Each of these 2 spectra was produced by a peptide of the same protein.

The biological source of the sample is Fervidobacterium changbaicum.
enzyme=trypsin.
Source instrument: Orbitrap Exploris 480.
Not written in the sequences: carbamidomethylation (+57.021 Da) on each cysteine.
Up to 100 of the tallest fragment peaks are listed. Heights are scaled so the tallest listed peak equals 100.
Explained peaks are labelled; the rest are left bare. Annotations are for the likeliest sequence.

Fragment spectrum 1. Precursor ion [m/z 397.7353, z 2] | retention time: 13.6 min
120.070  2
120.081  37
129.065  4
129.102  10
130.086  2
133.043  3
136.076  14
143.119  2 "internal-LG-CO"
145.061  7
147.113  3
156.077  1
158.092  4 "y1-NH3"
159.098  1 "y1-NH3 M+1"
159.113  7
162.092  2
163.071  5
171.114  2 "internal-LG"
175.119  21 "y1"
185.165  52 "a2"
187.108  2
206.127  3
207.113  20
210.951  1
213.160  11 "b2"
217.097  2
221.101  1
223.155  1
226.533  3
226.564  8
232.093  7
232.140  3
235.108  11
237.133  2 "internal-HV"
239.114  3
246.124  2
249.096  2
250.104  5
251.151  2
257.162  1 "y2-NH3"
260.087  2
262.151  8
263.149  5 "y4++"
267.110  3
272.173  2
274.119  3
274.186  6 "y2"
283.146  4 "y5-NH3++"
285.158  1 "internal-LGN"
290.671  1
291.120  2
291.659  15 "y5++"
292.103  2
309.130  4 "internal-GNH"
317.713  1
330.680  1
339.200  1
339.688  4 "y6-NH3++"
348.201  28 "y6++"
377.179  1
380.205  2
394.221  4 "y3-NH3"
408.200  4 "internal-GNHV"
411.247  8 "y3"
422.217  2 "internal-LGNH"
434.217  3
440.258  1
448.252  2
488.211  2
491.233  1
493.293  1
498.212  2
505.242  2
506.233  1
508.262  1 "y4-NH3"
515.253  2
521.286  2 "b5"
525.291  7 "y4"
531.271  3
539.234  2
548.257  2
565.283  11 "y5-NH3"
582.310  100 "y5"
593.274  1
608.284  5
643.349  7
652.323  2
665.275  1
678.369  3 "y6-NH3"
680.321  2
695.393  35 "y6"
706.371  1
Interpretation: VLGNHVR
ID confidence: 0.99

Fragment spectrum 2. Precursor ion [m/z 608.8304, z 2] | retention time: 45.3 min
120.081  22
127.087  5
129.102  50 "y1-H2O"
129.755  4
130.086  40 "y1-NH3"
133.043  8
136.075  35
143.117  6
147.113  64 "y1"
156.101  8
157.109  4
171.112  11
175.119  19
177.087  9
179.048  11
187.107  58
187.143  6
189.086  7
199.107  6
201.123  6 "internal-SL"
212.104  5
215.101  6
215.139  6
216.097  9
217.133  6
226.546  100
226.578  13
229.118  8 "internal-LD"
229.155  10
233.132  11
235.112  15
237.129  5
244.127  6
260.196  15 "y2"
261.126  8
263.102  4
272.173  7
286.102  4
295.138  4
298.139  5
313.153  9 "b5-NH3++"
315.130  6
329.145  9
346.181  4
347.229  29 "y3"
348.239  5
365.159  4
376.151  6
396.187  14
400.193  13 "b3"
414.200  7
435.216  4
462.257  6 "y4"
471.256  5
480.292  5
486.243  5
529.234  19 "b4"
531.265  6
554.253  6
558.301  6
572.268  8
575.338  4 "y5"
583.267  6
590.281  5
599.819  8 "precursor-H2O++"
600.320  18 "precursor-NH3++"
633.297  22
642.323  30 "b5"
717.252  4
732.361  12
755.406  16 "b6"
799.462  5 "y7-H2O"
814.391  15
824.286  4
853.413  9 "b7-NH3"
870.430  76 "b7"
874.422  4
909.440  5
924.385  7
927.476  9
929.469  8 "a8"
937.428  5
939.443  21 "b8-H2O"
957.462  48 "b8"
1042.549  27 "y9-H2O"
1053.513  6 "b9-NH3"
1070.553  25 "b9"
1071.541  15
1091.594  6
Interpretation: RQDEILDSLK
ID confidence: 0.99

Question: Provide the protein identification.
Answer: Alanine--tRNA ligase (alaS, A0AAE5XBR6).

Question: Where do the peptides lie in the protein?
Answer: VLGNHVR (571-577), RQDEILDSLK (703-712).

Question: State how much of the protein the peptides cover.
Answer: covered=17; length=867 residues; coverage=2%